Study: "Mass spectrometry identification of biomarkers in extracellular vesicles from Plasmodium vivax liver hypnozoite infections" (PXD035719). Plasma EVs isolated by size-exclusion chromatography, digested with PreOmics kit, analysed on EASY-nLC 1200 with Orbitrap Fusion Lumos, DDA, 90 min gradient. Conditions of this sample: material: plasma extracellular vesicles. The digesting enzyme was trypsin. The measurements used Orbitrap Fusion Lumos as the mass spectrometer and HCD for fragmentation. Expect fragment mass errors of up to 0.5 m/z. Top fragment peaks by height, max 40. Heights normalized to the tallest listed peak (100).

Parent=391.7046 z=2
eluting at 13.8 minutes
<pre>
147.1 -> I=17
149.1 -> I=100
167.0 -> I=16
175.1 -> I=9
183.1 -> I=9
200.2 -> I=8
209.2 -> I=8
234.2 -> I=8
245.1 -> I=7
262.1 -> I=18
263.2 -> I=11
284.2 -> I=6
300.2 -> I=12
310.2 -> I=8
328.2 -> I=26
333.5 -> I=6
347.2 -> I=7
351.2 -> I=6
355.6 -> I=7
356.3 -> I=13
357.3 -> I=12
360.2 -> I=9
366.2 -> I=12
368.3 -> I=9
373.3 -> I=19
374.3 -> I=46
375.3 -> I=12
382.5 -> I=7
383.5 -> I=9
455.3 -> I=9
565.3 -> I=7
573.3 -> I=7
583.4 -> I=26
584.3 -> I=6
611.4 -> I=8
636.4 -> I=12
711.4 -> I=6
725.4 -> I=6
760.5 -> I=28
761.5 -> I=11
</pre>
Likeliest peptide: AQSVIDK with a sodium ion in place of a proton (+21.982 Da) (unlocalised)
Confidence: strong, 90%
Neutral mass: 781.395 Da
Assignments: 147.1 is y1, 183.1 is b2-NH3, 200.2 is b2, 284.2 is y2, 356.3 is y6++, 368.3 is b4-H2O, 565.3 is y5-H2O, 583.4 is y5, 584.3 is y5 13C, 636.4 is b6, 711.4 is y6